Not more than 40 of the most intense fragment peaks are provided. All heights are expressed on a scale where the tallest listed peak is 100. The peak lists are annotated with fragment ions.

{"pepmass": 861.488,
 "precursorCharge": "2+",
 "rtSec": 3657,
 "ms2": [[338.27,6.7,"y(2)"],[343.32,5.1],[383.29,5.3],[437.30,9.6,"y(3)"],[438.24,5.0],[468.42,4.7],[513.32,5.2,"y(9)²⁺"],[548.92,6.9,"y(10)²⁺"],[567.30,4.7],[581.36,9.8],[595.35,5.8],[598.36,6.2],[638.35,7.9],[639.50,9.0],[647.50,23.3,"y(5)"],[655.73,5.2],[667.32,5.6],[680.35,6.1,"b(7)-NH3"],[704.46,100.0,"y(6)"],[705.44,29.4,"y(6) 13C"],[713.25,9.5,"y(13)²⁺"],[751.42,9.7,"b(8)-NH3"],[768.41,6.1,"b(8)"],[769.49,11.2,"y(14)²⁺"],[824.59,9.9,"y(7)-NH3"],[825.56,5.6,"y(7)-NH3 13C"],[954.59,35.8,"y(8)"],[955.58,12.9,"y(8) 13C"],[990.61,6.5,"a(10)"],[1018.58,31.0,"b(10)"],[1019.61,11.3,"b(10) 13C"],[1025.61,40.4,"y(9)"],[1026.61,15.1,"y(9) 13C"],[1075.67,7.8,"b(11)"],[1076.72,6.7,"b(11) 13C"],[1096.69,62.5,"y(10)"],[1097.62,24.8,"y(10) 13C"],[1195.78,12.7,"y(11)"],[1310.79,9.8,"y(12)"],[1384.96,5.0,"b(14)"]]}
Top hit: LALNDVAALHGPIVYR
Reliability: very high, 99%
Bond coverage: 11 of 15 | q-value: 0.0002 | Source protein: Amine oxidase (IL4I1, A0A8D0TQD1) | Organism: Sus scrofa | Precursor neutral mass: 1720.961 Da | Order not shown by the fragments: L1-A2, L9-H10, P12-I13, Y15-R16

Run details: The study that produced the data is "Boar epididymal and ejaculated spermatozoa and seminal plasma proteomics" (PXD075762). Material from Sus scrofa domesticus was analysed. Recorded for this sample: strain: Pietrain; material: epididymal spermatozoa; health: mature fertile; fraction: gel band 18; extract: SDS extraction, SDS-PAGE in-gel tryptic digest. Proteolytic enzyme: trypsin. Instrument used: LTQ Orbitrap Velos. Fragmentation used: CID. The fragment scans are low resolution (about ±0.5 m/z).